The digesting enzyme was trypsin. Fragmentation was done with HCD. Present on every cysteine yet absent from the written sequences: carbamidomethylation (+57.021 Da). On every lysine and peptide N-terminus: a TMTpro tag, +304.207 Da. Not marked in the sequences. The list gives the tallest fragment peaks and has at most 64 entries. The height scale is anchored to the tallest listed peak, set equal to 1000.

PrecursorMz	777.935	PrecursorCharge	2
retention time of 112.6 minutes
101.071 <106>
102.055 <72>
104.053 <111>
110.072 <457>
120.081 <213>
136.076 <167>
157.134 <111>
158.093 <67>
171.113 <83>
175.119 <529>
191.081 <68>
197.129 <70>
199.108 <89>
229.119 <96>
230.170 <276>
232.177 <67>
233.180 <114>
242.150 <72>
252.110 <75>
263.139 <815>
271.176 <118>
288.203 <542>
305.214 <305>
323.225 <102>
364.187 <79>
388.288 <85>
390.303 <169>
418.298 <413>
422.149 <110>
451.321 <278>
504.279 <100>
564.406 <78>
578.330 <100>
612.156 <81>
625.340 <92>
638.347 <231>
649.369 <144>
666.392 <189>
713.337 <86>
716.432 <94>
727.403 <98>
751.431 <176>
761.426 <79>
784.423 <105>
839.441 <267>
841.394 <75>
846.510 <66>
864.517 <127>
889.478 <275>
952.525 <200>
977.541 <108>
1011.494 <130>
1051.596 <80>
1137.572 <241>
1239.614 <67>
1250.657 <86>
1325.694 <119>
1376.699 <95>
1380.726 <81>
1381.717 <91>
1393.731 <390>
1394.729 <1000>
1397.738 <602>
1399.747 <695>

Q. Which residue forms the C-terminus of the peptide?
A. Arginine [R].

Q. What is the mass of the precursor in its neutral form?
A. 1553.855 Da; that is (m/z − 1.00728) times 2.

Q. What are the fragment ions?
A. 175.119 (y_1 +R), 288.203 (y_2 +L), 504.279 (y_4 +SE), 716.432 (y_6 +LV), 977.541 (y_8 +AW(+3.99)), 1137.572 (y_9 +C), 418.298 (b_1 +L), 578.330 (b_2 +C), 649.369 (b_3 +A), 839.441 (b_4 +W(+3.99)), 952.525 (b_5 +L), 1051.596 (b_6 +V), 158.093 (y_1-NH3), 271.176 (y_2-NH3), 889.478 (y_7-NH3), 390.303 (a_1), 422.149 (internal CAW(+3.99)), 102.055 (imm E), 305.214 (cleaved tag)

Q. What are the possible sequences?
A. LCAW(+3.99)LVSELR
Assignment confidence: 90%

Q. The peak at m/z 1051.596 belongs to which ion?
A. Assignment for m/z 1051.596: b_6, i.e. the first 6 residues (LCAWLV), charge 1+.

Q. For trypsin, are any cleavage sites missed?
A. No site was missed.

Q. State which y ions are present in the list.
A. y1, y2, y4, y6, y8 and y9.